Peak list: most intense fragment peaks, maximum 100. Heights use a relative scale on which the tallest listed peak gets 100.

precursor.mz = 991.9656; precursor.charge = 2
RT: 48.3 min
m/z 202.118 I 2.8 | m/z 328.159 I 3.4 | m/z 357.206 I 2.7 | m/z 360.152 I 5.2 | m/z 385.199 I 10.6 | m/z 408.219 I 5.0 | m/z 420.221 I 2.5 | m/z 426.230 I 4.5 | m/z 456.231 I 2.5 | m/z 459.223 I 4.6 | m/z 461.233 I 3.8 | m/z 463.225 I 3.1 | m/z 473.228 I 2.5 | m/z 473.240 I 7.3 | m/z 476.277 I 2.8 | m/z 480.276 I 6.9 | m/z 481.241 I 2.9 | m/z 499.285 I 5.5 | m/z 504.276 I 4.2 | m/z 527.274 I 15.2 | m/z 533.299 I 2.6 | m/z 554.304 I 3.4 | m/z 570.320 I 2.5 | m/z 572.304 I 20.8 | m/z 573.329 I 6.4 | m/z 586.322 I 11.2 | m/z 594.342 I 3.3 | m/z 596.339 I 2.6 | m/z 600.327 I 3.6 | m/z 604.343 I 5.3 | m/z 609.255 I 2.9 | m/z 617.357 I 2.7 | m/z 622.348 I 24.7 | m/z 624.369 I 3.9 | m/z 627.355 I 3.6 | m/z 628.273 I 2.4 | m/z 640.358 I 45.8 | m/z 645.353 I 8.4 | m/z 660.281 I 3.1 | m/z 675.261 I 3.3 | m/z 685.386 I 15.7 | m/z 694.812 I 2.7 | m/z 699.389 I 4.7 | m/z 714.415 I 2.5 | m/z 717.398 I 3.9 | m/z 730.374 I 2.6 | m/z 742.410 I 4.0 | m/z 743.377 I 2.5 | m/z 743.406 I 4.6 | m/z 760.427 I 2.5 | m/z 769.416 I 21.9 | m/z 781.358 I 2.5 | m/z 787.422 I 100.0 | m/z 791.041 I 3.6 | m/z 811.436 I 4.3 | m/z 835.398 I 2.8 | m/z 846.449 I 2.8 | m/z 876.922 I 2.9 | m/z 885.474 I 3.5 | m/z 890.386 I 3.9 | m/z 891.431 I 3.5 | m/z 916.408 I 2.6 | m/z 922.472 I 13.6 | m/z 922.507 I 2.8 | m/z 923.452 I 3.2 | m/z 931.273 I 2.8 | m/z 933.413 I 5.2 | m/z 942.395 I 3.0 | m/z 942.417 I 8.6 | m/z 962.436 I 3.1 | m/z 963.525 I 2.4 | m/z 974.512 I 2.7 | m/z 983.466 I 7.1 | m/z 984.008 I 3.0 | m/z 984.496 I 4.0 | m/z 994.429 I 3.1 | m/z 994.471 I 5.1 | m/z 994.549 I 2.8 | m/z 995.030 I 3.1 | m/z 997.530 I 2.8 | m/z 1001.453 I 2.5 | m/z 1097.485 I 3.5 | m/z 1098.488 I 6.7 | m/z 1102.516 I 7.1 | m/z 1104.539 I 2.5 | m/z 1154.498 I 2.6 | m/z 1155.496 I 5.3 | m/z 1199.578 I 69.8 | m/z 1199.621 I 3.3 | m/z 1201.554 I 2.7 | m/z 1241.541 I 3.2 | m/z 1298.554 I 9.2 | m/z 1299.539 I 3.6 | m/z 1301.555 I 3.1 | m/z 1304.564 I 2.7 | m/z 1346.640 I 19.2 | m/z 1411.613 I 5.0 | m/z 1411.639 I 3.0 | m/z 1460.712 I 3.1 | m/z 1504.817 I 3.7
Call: VMVELLGSYTEDNASQAR
Confidence: 0.90
Alternatives: n/a
PTMs: none
Formula: C83H135N23O31S
Precursor error: -12.5 ppm
Intensity explained: 15%
Cleavages seen: 8 of 17
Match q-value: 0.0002
Measured neutral mass: 1981.917 Da
Explained peaks:
| m/z | ion |
|---|---|
| 459.22 | b4 |
| 554.30 | b5-H2O |
| 572.30 | b5 |
| 685.39 | b6 |
| 714.42 | a7 |
| 742.41 | b7 |
| 811.44 | b8-H2O |
| 876.92 | y16++ |
| 890.39 | y8 |
| 933.41 | y17-H2O++ |
| 942.42 | y17++ |
| 974.51 | b9-H2O |
| 983.47 | parent-NH3++ |
| 1154.50 | y10 |
| 1241.54 | y11 |
| 1298.55 | y12 |
| 1411.64 | y13 |

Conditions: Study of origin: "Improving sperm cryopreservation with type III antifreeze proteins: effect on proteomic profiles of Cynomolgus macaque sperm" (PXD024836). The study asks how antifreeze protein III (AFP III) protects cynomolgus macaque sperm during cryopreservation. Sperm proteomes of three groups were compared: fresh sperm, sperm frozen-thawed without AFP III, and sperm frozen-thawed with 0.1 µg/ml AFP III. Recorded for this sample: organism: Macaca fascicularis; material: sperm. Digestion enzyme: trypsin. The instrument in this experiment was timsTOF Pro.